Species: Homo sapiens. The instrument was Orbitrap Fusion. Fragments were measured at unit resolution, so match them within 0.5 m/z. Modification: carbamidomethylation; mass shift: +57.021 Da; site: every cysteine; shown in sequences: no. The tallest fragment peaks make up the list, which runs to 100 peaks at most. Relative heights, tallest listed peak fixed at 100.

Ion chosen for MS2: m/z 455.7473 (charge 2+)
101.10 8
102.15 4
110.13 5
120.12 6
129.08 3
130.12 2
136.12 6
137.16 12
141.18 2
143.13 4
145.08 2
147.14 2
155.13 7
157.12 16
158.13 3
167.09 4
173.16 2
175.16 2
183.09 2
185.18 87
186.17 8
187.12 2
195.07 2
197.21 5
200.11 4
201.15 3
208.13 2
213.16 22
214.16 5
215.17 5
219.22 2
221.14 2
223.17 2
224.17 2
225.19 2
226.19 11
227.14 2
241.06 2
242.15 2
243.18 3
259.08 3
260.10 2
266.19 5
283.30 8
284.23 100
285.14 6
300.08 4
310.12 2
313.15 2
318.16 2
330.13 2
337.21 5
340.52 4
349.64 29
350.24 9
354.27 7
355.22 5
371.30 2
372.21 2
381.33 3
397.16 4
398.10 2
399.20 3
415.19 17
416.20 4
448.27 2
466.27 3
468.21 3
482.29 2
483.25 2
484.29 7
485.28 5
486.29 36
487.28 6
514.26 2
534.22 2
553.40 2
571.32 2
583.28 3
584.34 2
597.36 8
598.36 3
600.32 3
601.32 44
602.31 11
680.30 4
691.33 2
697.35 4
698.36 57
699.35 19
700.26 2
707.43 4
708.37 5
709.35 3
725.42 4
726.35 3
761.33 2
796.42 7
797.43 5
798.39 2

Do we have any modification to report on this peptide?
Yes (a heavy SILAC label on R8).

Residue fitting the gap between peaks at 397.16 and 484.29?
Gap of 87.13 observed, consistent with residue mass 87.03 for serine (S).

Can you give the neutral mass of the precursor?
First m/z − 1.00728, then × 2: 909.480 Da.

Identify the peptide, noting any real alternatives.
LVDVSPDR[Label:13C(6)15N(4)] (secure, 99%)

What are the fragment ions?
397.16: y3; 484.29: y4; 698.36: y6; 349.64: y6++; 213.16: b2; 514.26: b5; 466.27: y4-H2O; 708.37: b7-H2O; 185.18: y1 or a2; 699.35: y6 13C; 709.35: b7-H2O 13C

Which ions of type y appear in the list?
y3, y4 and y6.